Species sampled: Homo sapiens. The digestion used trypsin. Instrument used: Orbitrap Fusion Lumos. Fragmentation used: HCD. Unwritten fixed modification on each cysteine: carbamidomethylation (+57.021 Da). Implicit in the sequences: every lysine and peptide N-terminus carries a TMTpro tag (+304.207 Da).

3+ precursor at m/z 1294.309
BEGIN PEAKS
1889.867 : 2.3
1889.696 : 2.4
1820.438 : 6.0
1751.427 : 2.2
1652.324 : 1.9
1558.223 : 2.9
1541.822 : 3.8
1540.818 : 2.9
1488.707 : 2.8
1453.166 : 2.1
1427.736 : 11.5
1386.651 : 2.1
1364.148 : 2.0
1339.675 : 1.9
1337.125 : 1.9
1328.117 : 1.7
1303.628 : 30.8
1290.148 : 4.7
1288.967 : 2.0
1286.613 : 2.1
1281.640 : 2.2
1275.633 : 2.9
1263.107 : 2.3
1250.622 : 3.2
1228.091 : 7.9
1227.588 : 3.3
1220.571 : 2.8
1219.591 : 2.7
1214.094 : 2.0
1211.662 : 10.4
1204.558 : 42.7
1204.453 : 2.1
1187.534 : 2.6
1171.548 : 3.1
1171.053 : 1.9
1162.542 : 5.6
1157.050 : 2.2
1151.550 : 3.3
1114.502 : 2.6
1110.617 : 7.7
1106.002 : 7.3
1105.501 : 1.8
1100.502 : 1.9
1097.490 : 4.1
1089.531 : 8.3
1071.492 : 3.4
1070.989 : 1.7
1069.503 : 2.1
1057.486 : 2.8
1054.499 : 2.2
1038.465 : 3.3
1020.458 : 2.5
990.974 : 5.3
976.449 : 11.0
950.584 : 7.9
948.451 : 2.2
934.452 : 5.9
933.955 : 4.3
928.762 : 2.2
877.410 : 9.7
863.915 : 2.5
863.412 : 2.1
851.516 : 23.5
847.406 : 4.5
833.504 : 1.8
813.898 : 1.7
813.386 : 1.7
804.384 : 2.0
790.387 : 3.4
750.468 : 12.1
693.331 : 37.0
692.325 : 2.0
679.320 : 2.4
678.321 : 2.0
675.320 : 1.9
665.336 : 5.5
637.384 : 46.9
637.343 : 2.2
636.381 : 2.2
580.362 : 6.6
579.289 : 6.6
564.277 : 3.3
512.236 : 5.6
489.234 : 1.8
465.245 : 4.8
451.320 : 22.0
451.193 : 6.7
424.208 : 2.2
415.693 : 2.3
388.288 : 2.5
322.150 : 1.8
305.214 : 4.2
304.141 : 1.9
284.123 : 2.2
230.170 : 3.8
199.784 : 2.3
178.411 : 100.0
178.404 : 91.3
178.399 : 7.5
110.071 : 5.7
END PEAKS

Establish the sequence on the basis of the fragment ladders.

Neutral precursor mass: 3879.905 Da, from m/z 1294.309 at charge 3+.

y ladder from the C-terminus, baseline water + proton = 19.018:
y1 451.320: +432.302 = K(+304.21)
y2 580.362: +129.042 = E
y3 637.384: +57.022 = G
y4 750.468: +113.084 = L/I
y5 851.516: +101.048 = T
y6 950.584: +99.068 = V
y7 1110.617: +160.033 = C(+57.02)
y8 1211.662: +101.045 = T
y10 1427.736: +216.074 = a mass that would fit D + T, or E + S
y11 1540.818: +113.082 = L/I
Difference between MH+ and the last y ion: 2340.09 = an open gap

The b ions, taken from the N-terminus, build up from a proton (1.007):
b1 465.245: +464.238 = C(+57.02) with the terminal +304.21
b2 579.289: +114.044 = N
b3 693.331: +114.042 = N
b4 790.387: +97.056 = P
b5 847.406: +57.019 = G
b6 976.449: +129.043 = E
b7 1089.531: +113.082 = L/I
b8 1204.558: +115.027 = D
b9 1303.628: +99.070 = V

From b 1303.628, y 1540.818 and the neutral mass: 1037.47 = an open gap

From these steps alone: CNNPGELDV[gap 1037.47]L[gap 216.074]TCVTLGEK. Leu and Ile weigh the same, so both are written L.

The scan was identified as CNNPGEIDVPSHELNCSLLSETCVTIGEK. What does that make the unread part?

1037.47 Da is PSHELNC(+57.02)SL, whose residues add up to 1037.460.
216.074 Da is SE, whose residues add up to 216.075.
Calculated mass 3879.894 Da; observed 3879.905 Da.

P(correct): 0.99
Peak assignments: [(451.320, "y1"), (580.362, "y2"), (637.384, "y3"), (750.468, "y4"), (851.516, "y5"), (950.584, "y6"), (1110.617, "y7"), (1211.662, "y8"), (1427.736, "y10"), (1540.818, "y11"), (465.245, "b1"), (579.289, "b2"), (693.331, "b3"), (790.387, "b4"), (847.406, "b5"), (976.449, "b6"), (1089.531, "b7"), (1204.558, "b8"), (1303.628, "b9"), (877.410, "b13^2+"), (933.955, "b14^2+"), (990.974, "b15^2+"), (1070.989, "b16^2+"), (1114.502, "b17^2+"), (1171.053, "b18^2+"), (1227.588, "b19^2+"), (833.504, "y5-18"), (675.320, "b3-18"), (1187.534, "b8-17"), (1105.501, "b17-18^2+"), (1106.002, "b17-17^2+"), (1162.542, "b18-17^2+"), (665.336, "a3"), (948.451, "a6"), (1275.633, "a9"), (284.123, "internal-PGE"), (304.141, "internal-PSH-18"), (322.150, "internal-PSH"), (451.193, "internal-PSHE"), (512.236, "internal-PGEID"), (564.277, "internal-PSHEL"), (678.321, "internal-PSHELN"), (110.071, "immonium H"), (305.214, "tag ion"), (934.452, "b14^2+ isotope"), (1071.492, "b16^2+ isotope"), (1171.548, "b18^2+ isotope"), (1228.091, "b19^2+ isotope"), (1541.822, "y11 isotope")]